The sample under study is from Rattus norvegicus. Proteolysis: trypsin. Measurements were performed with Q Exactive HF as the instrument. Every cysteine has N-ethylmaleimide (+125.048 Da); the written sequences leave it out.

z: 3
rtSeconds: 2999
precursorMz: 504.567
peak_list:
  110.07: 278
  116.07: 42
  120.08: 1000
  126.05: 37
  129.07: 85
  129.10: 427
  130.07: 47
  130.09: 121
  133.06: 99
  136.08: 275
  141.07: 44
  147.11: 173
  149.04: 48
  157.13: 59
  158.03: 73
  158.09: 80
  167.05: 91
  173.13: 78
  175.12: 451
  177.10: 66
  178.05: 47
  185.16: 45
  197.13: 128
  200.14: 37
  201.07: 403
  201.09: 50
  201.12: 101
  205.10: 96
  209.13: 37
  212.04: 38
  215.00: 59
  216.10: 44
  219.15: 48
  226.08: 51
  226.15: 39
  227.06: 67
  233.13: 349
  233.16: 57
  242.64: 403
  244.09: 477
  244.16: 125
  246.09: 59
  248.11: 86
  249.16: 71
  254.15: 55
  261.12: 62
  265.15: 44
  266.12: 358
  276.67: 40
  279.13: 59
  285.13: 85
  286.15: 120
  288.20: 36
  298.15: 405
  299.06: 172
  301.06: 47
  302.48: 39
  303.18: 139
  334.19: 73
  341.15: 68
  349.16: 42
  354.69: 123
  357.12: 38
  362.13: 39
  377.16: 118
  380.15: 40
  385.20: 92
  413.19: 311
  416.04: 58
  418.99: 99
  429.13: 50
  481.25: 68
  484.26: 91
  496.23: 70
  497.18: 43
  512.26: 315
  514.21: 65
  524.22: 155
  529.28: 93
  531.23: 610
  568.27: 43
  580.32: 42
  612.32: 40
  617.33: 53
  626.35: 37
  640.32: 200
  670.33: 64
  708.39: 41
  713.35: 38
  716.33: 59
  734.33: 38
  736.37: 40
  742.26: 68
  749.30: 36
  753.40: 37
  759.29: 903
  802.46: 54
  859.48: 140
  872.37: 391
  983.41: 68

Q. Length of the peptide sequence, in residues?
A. Residue count: 11.

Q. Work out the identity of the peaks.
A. 175.12 is y1; 303.18 is y2; 531.23 is y3; 759.29 is y4; 380.15 is y4^2; 872.37 is y5; 129.07 is b2; 266.12 is b3; 413.19 is b4; 512.26 is b5; 640.32 is b6; 753.40 is b7; 158.09 is y1-NH3; 286.15 is y2-NH3; 514.21 is y3-NH3; 742.26 is y4-NH3; 983.41 is y6-NH3; 248.11 is b3-H2O; 736.37 is b7-NH3; 385.20 is a4; 484.26 is a5; 612.32 is a6; 285.13 is HF internal; 357.12 is CQ internal; 110.07 is immonium H; 120.08 is immonium F

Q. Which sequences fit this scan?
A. GAHFVQLCCQR (99%)

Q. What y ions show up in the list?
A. y1, y2, y3, y4 and y5.

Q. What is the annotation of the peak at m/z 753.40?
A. The ion b7 gives the peak at m/z 753.40; it corresponds to the first 7 residues (GAHFVQL), charge 1+.

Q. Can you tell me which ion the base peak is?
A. m/z 120.08 = immonium F; the immonium ion of phenylalanine.